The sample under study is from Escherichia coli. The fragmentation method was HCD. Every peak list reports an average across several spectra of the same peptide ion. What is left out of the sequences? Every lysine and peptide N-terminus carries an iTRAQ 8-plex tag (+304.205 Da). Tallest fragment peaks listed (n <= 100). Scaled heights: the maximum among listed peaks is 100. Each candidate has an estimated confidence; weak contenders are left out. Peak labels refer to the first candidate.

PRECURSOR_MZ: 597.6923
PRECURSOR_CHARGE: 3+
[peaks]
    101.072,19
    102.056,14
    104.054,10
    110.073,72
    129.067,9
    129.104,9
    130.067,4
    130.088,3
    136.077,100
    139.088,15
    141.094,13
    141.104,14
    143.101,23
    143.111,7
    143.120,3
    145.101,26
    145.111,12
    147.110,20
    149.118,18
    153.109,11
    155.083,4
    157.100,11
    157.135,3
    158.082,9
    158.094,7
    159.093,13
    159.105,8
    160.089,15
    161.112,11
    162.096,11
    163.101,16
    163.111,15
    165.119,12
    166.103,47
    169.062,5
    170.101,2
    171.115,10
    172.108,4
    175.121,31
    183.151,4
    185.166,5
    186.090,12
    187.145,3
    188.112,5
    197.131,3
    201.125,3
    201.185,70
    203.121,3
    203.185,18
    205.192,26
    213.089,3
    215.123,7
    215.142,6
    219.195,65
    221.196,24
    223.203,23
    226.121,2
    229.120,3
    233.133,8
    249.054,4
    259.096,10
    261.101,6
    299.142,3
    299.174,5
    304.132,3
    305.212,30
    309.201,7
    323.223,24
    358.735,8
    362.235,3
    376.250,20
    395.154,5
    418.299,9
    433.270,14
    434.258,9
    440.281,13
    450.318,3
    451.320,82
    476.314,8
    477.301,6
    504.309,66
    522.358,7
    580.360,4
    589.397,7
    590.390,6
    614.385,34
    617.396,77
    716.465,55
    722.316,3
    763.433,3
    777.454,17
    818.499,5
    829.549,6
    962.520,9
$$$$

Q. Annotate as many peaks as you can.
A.
136.077	imm(Y)
451.320	y1
617.396	b4
504.309	b3
716.465	b5
614.385	y2
305.212	tag ion
376.250	b1
101.072	imm(Q)
777.454	y3
433.270	b2
962.520	y5
476.314	a3
589.397	a4
829.549	b6
299.174	internal LGQ

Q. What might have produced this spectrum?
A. {"AGALVLGQYYK": "99%"}

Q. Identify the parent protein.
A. Intermembrane phospholipid transport system binding protein MlaC (mlaC, P0ADV7), residues 73 to 83.

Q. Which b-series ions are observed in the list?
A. b1, b2, b3, b4, b5 and b6.

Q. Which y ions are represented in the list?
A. y1, y2, y3 and y5.